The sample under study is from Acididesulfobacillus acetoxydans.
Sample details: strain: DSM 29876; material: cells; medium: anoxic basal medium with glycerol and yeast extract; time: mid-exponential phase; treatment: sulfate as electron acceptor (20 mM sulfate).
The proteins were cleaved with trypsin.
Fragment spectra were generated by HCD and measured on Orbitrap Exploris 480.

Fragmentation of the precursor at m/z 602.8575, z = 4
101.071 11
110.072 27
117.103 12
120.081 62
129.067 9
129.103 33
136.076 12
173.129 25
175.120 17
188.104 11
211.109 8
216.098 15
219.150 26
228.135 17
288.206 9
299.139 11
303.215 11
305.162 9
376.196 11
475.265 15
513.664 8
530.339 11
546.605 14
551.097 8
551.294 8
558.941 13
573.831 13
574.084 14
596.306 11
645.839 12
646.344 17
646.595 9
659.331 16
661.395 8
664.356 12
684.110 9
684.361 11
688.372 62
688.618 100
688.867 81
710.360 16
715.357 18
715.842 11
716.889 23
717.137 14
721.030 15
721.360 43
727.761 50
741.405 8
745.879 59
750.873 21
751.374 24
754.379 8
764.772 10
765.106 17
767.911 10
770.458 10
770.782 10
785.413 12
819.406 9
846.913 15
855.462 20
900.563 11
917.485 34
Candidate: VQGAAAKEDAKLNLVEIKELIR [fairly confident, 90%]
Modifications: none
Chemical formula: C106H186N30O33
Monoisotopic mass: 2407.3799 Da
Bonds covered: 8 of 21
Precursor neutral mass: 2407.401 Da
Identified fragments: 101.07 -> Q immonium, 175.12 -> y1, 211.11 -> b2-17, 228.14 -> b2, 288.21 -> y2, 513.66 -> y13^3, 530.34 -> y4, 661.40 -> y17^3, 727.76 -> y20^3, 770.46 -> y21^3, 900.56 -> y7